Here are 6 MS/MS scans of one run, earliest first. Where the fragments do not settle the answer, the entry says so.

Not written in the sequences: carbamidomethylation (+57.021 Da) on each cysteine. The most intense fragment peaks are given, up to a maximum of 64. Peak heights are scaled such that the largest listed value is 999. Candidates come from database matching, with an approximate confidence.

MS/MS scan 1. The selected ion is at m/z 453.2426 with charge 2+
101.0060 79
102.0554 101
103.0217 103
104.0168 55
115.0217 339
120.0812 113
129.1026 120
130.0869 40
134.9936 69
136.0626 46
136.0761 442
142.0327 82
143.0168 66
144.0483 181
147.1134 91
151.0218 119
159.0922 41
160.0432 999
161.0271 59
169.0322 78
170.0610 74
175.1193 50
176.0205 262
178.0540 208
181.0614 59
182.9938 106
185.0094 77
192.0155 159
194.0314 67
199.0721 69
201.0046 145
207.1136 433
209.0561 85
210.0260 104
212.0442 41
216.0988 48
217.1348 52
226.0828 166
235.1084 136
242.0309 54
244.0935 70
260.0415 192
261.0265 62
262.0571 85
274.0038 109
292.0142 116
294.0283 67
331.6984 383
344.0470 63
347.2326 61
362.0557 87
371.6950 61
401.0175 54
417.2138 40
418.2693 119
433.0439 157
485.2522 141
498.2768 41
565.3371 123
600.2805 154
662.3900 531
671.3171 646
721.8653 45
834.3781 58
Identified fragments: 147.1134 is y1 +K, 347.2326 is y3 +TV, 418.2693 is y4 +A, 565.3371 is y5 +F, 662.3900 is y6 +P, 331.6984 is y6^2+, 244.0935 is b2 +EN, 129.1026 is y1-H2O, 130.0869 is y1-NH3, 226.0828 is b2-H2O, 102.0554 is a1, 216.0988 is a2, 417.2138 is internal PFAT, 120.0812 is F immonium
Peptide call: ENPFATVK
Estimated confidence: 0.99

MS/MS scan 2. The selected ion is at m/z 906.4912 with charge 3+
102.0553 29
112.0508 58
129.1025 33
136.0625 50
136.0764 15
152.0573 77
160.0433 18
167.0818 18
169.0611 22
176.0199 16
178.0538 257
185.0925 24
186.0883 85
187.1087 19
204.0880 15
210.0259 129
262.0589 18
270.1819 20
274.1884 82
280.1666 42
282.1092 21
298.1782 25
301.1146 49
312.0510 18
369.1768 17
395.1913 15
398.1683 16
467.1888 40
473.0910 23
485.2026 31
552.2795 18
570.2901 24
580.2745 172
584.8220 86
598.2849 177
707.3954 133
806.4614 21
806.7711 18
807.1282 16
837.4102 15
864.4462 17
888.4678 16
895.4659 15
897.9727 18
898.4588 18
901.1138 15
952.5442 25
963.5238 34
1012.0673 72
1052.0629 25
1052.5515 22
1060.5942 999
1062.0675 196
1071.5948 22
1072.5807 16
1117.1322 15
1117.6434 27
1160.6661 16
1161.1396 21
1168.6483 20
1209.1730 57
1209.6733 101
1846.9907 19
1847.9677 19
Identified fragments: 274.1884 is y2 +VR, 1071.5948 is y10, 1168.6483 is y11 +P, 584.8220 is y11^2+, 963.5238 is y19^2+, 1012.0673 is y20^2+ +P, 1060.5942 is y21^2+ +P, 1117.1322 is y22^2+ +I, 1209.1730 is y24^2+ +PS, 186.0883 is b2 +NA, 301.1146 is b3 +D, 398.1683 is b4 +P, 485.2026 is b5 +S, 598.2849 is b6 +I, 1052.0629 is y21-NH3^2+, 169.0611 is b2-NH3, 467.1888 is b5-H2O, 580.2745 is b6-H2O, 570.2901 is a6, 167.0818 is internal PS-H2O, 185.0925 is internal PS, 280.1666 is internal PSI-H2O, 298.1782 is internal PSI, 1117.6434 is y22^2+ isotope, 1209.6733 is y24^2+ isotope
Peptide call: NADPSIPPPPRAPAPAPPGTVTQVDVR
Estimated confidence: 0.90

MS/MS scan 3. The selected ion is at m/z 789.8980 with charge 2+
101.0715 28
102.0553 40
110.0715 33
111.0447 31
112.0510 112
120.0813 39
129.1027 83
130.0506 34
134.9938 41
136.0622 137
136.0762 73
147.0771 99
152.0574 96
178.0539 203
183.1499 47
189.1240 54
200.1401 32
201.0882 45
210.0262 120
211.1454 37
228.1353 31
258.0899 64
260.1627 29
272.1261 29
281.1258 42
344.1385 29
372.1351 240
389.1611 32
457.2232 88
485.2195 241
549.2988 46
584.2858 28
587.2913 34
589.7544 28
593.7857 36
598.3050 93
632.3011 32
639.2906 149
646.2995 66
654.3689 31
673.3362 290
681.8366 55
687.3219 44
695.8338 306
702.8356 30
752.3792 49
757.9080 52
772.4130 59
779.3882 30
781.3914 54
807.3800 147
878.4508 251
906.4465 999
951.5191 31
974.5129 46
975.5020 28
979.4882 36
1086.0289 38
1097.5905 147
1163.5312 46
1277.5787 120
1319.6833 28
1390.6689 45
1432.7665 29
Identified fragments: 189.1240 is y2 +LG, 673.3362 is y6, 772.4130 is y7 +V, 587.2913 is b6, 807.3800 is b8 +GY, 906.4465 is b9 +V, 1163.5312 is b11 +PC, 1277.5787 is b12 +N, 639.2906 is b12^2+, 1390.6689 is b13 +I, 695.8338 is b13^2+, 752.3792 is b14^2+ +L, 687.3219 is b13-NH3^2+, 779.3882 is a8, 878.4508 is a9, 200.1401 is internal NI-CO, 228.1353 is internal NI, 258.0899 is internal PC, 372.1351 is internal PCN, 485.2195 is internal PCNI, 598.3050 is internal PCNIL, 101.0715 is Q immonium, 136.0762 is Y immonium
Peptide call: SRSGQAGYVPCNILG
Estimated confidence: 0.99

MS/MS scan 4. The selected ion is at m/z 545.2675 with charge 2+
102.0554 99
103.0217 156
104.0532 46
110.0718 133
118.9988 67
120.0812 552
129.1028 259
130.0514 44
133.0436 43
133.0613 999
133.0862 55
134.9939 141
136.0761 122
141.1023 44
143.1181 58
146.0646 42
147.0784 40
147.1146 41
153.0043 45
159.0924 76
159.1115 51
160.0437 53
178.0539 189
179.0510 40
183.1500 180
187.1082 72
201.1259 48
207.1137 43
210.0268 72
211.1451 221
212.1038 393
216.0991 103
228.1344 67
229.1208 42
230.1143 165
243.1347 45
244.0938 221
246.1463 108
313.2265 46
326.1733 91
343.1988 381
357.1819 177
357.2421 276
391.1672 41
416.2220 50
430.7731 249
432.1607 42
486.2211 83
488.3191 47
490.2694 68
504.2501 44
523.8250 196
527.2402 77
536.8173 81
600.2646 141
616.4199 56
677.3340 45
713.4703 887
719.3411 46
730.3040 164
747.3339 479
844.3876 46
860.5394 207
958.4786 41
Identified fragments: 133.0613 is y1 +N, 246.1463 is y2 +L, 343.1988 is y3 +P, 490.2694 is y4 +F, 244.0938 is b2 +NE, 357.1819 is b3 +L, 486.2211 is b4 +E, 600.2646 is b5 +N, 747.3339 is b6 +F, 844.3876 is b7 +P, 228.1344 is y2-H2O, 229.1208 is y2-NH3, 326.1733 is y3-NH3, 730.3040 is b6-NH3, 216.0991 is a2, 719.3411 is a6, 504.2501 is internal LENF, 102.0554 is E immonium, 120.0812 is F immonium
Peptide call: NELENFPLN
Estimated confidence: 0.99

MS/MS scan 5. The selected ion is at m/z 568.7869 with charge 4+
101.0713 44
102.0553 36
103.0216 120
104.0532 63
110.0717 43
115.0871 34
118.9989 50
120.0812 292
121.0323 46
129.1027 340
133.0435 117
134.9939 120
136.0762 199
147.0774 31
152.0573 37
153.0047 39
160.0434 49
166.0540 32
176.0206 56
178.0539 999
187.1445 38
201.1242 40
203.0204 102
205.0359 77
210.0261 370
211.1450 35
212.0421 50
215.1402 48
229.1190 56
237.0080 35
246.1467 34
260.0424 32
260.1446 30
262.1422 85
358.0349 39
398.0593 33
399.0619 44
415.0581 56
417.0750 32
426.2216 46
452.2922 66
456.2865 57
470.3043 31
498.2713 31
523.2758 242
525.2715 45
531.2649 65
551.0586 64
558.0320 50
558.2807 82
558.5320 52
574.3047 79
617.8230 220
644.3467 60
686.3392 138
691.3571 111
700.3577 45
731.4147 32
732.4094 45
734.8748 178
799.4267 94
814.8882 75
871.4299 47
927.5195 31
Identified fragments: 426.2216 is y4, 523.2758 is y5 +P, 262.1422 is y5^2+, 686.3392 is y6 +Y, 799.4267 is y7 +I, 927.5195 is y8 +K, 574.3047 is y10^2+ +GY, 617.8230 is y11^2+ +S, 691.3571 is y12^2+ +F, 734.8748 is y13^2+ +S, 814.8882 is y14^2+ +C, 871.4299 is y15^2+ +L, 525.2715 is y18^4+ +KVE, 531.2649 is b4, 644.3467 is b5 +L, 102.0553 is E immonium, 104.0532 is M immonium, 110.0717 is H immonium, 120.0812 is F immonium, 133.0435 is C(cam) immonium, 136.0762 is Y immonium
Peptide call: [Carbamyl]-MKVELCSFSGYKIYPGHGR
Estimated confidence: 0.60
Next best: something unlisted - 0.40

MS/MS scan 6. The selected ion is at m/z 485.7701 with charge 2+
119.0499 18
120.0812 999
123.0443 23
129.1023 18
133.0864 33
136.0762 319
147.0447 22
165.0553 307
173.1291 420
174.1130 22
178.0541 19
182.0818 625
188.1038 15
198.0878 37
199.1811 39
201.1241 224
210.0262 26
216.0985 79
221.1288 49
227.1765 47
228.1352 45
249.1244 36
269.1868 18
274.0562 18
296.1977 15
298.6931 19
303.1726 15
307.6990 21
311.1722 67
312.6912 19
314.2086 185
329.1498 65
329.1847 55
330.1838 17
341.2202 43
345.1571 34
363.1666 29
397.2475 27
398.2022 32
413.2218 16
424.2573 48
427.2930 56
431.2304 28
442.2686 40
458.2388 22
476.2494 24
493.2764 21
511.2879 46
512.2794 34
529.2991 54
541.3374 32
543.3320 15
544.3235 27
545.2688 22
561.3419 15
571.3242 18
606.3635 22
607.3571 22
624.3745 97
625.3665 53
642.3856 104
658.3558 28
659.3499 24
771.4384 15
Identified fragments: 182.0818 is y1 +Y, 329.1498 is y2 +F, 201.1241 is b2 +SL, 314.2086 is b3 +I, 427.2930 is b4 +I, 541.3374 is b5 +N, 642.3856 is b6 +T, 296.1977 is b3-H2O, 624.3745 is b6-H2O, 771.4384 is b7-H2O, 173.1291 is a2, 188.1038 is internal NT-CO, 198.0878 is internal NT-H2O, 199.1811 is internal LI-CO, 216.0985 is internal NT, 221.1288 is internal TF-CO, 227.1765 is internal LI, 228.1352 is internal IN, 249.1244 is internal TF, 311.1722 is internal INT-H2O, 329.1847 is internal INT, 341.2202 is internal IIN, 345.1571 is internal NTF-H2O, 363.1666 is internal NTF, 442.2686 is internal IINT, 476.2494 is internal INTF, 120.0812 is F immonium, 136.0762 is Y immonium
Peptide call: SLIINTFY
Estimated confidence: 0.99

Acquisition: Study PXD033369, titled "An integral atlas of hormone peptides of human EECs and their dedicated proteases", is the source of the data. The sample was prepared from Homo sapiens. Sample conditions: genotype: PCSK2 knockout. Digestion: trypsin. Recorded on Orbitrap Exploris 480.